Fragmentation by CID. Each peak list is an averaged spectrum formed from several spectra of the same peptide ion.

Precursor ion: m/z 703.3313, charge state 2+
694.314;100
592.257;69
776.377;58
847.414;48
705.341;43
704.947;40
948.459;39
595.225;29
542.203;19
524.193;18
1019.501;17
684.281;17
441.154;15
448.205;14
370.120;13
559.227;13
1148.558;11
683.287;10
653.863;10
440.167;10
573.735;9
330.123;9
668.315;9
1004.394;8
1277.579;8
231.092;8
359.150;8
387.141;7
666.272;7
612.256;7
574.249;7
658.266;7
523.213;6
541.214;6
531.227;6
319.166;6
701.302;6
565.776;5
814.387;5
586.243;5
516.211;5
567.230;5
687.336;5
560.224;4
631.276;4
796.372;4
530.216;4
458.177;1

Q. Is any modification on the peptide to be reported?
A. The answer is no.

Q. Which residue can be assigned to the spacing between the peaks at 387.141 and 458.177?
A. A gap of 71.036 fits alanine (A), residue mass 71.037.

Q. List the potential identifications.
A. QEEATAALGSEGSR (confidence 0.99)

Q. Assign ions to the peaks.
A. 319.17 y3, 448.21 y4, 592.26 y6, 705.34 y7, 776.38 y8, 847.41 y9, 948.46 y10, 1019.50 y11, 1148.56 y12, 1277.58 y13, 387.14 b3, 458.18 b4, 559.23 b5, 701.30 b7, 814.39 b8, 574.25 y6-H2O, 687.34 y7-H2O, 565.78 y12-H2O++, 370.12 b3-NH3, 440.17 b4-H2O, 441.15 b4-NH3, 541.21 b5-H2O, 542.20 b5-NH3, 612.26 b6-H2O, 683.29 b7-H2O, 684.28 b7-NH3, 796.37 b8-H2O, 359.15 a3, 531.23 a5, 694.31 parent-H2O++, 330.12 int(EEA), 560.22 b5 isotope

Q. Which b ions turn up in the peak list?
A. b3, b4, b5, b7 and b8.

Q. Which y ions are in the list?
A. y3, y4, y6, y7, y8, y9, y10, y11, y12 and y13.